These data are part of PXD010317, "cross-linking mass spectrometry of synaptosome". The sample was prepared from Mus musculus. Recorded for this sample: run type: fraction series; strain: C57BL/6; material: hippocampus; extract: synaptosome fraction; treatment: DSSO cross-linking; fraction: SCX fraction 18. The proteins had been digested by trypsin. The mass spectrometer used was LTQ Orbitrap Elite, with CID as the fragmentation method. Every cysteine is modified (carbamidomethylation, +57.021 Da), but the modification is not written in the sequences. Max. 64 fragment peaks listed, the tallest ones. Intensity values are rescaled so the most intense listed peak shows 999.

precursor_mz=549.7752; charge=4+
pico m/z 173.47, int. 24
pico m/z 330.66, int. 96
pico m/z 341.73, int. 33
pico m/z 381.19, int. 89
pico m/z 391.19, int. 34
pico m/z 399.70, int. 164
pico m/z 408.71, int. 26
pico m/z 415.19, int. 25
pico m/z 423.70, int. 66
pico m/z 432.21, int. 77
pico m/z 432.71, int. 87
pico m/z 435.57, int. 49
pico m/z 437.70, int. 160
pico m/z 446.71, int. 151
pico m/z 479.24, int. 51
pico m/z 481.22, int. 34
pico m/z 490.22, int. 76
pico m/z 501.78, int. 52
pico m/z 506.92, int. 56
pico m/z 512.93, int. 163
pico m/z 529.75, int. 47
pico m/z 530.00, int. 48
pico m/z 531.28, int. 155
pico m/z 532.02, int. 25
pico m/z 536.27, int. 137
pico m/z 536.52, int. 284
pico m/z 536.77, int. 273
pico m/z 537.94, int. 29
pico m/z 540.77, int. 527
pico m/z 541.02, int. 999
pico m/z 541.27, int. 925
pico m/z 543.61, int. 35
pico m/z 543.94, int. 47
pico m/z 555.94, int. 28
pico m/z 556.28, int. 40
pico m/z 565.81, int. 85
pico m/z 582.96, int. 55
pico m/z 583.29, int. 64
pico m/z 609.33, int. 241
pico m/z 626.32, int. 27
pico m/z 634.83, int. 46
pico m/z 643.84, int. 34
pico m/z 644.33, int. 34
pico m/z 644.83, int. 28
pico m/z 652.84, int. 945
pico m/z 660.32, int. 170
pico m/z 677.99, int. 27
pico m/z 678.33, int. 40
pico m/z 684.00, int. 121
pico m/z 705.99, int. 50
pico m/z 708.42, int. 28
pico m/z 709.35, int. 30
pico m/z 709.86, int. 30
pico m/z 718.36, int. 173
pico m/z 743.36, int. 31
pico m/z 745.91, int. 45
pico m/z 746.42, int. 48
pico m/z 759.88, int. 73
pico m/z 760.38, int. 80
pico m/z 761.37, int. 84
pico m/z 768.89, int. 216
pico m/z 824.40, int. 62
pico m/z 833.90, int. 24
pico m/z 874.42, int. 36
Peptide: KTSDVETMSSQSALALDERK
Chance of being right: 90%
Formula: C89H154N26O36S
Calculated monoisotopic mass: 2195.0740 Da
Precursor error: -1.0 ppm
Explained intensity: 45%
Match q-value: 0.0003
From protein: Microtubule-associated protein 1B (Map1b, P14873)
Order not shown by the fragments: K1-D4, S12-R19
Fragment matches: 501.78 -> y9^2; 565.81 -> y10^2; 609.33 -> y11^2; 652.84 -> y12^2; 435.57 -> y12^3; 718.36 -> y13^2; 479.24 -> y13^3; 768.89 -> y14^2; 512.93 -> y14^3; 555.94 -> y15^3; 432.21 -> b4; 531.28 -> b5; 660.32 -> b6; 330.66 -> b6^2; 761.37 -> b7; 381.19 -> b7^2; 446.71 -> b8^2; 490.22 -> b9^2; 684.00 -> b19^3; 643.84 -> y12-H2O^2; 644.33 -> y12-NH3^2; 709.35 -> y13-H2O^2; 759.88 -> y14-H2O^2; 824.40 -> y15-H2O^2; 743.36 -> b7-H2O; 437.70 -> b8-H2O^2; 481.22 -> b9-H2O^2; 556.28 -> y15^3 13C; 709.86 -> y13-H2O^2 13C; 760.38 -> y14-H2O^2 13C